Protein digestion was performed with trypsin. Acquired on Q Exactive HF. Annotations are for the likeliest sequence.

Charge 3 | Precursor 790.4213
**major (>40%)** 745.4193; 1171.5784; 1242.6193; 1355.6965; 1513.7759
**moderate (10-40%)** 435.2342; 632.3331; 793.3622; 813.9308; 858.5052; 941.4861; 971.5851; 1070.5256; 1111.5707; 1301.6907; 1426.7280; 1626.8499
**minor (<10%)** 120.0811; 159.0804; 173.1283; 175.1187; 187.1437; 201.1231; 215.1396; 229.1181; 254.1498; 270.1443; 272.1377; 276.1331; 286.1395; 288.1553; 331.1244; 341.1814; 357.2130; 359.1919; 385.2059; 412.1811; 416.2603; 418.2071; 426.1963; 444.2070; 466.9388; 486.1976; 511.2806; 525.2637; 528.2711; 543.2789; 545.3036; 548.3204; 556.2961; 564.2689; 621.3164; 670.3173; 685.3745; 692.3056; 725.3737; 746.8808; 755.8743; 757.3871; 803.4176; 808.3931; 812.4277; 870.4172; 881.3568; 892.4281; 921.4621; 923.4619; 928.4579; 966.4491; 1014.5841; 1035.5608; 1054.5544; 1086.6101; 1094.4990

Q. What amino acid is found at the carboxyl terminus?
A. Arginine, i.e. R.

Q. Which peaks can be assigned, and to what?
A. y1 = 175.1187; y3 = 435.2342; y4 = 548.3204; y5 = 685.3745; y7 = 941.4861; y8 = 1070.5256; y9 = 1171.5784; y10 = 1242.6193; y11 = 1355.6965; y12 = 1426.7280; y13 = 1513.7759; y13 2+ = 757.3871; y14 = 1626.8499; y14 2+ = 813.9308; b2 = 201.1231; b3 = 288.1553; b4 = 359.1919; y3-NH3 = 418.2071; b3-H2O = 270.1443; b4-H2O = 341.1814; b6-H2O = 511.2806; b8-H2O = 725.3737; a2 = 173.1283; LGD internal = 286.1395; ALAT internal = 357.2130; LGDV internal = 385.2059

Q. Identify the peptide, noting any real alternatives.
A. SLSALGDVISALATEQQHIPYR (confidence 99%)

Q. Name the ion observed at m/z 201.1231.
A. m/z 201.1231 corresponds to b2, i.e. the first 2 residues (SL), charge 1+.

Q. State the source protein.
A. Kinesin motor domain-containing protein (PPAR00522_LOCUS4121, A0A7S0Y9G8, Polytomella parva), residues 1113 to 1134 (other genes whose proteins hold it: 1).